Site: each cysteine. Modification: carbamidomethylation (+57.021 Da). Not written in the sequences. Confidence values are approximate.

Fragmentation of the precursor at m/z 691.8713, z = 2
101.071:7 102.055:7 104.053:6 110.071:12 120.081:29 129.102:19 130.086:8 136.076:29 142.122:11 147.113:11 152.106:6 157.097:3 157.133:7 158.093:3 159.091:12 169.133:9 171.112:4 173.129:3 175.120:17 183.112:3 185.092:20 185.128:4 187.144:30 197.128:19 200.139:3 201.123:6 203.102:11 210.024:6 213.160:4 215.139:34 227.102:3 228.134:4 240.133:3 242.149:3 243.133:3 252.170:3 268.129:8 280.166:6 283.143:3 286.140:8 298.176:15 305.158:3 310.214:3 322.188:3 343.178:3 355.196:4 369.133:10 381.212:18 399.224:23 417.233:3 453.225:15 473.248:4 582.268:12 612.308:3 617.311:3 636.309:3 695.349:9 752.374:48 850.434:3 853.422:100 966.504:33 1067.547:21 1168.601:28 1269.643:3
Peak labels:
- y1 +R, 175.120
- y2 +F, 322.188
- y3 +M, 453.225
- y4 +E, 582.268
- y5 +L, 695.349
- y6 +G, 752.374
- y7 +T, 853.422
- y8 +I, 966.504
- y9 +T, 1067.547
- y10 +T, 1168.601
- y11 +T, 1269.643
- b2 +LT, 215.139
- b4 +TT, 417.233
- y1-NH3, 158.093
- y2-NH3, 305.158
- b2-H2O, 197.128
- b3-H2O, 298.176
- b4-H2O, 399.224
- a2, 187.144
- internal GL, 171.112
- internal TT-H2O, 185.092
- internal TT, 203.102
- internal LE, 243.133
- imm. E, 102.055
- imm. M, 104.053
- imm. F, 120.081
Assignment: LTTTITGLEMFR (confidence 99%)
Mods: none
Chemical formula: C61H103N15O19S
Monoisotopic mass: 1381.7275 Da
Mass error: +0.4 ppm
Share of listed intensity explained: 66%
Cleavages seen: 11 of 11
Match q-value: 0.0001
Order not shown by the fragments: none

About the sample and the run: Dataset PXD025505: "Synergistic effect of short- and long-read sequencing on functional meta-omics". Conditions of this sample: organism: human gut metagenome; material: feces; clinical group: healthy; extract: protein fraction from sequential DNA/RNA/protein extraction, in-gel tryptic digest. Protease used: trypsin. Source instrument: Q Exactive HF.